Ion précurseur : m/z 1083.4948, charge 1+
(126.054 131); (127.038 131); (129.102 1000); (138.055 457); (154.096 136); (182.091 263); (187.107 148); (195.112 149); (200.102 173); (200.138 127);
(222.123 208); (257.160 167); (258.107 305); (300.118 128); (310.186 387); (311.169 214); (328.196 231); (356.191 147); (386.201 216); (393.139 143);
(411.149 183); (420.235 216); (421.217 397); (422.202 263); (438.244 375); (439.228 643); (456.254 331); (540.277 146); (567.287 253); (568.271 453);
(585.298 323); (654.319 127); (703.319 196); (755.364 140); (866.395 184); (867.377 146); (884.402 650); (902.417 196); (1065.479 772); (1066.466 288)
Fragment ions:
y7	884.40
b2 +QA	200.10
b3 +K	328.20
b4 +Q	456.25
b5 +E	585.30
b8 +STE	902.42
y7-NH3	867.38
b4-H2O	438.24
b4-NH3	439.23
b5-H2O	567.29
b5-NH3	568.27
b6-H2O	654.32
b7-H2O	755.36
parent-H2O	1065.48
parent-NH3	1066.47
int. AK	200.14
int. KQ	257.16
int. QE	258.11
int. KQE	386.20
Sequences that fit:
- QAKQESTEY (confidence 0.99)
Modifications: none; Elemental formula: C45H70N12O19; Theoretical neutral mass: 1082.4880 Da; Error: -0.5 ppm; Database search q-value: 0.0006; From protein: Vimentin (VIM, P08670); Order not fixed by the main ion series: Q1-A2, S6-E8

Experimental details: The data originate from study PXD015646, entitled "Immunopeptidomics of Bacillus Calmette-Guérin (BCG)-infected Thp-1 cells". Enzyme: none (no digestion step). The spectra were recorded on Orbitrap Fusion Lumos.